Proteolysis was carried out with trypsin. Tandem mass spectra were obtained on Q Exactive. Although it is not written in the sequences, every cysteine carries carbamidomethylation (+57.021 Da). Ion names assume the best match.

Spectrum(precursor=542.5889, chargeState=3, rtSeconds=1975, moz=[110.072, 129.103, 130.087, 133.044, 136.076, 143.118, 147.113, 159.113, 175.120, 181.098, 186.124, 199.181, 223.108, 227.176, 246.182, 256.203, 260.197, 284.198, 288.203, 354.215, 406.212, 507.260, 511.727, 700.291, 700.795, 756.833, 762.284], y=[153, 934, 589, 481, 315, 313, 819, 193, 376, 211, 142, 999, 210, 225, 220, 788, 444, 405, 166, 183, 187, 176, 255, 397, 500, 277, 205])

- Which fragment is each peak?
  147.113 y1 +K, 246.182 y2 +V, 406.212 y3 +C, 507.260 y4 +T, 700.291 y11^2, 756.833 y12^2 +L, 227.176 b2 +IL, 129.103 y1-18, 130.087 y1-17, 199.181 a2, 133.044 imm(C(cam)), 700.795 y11^2 13C

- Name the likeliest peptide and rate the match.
  ILTNCRDDMTCVK [firm]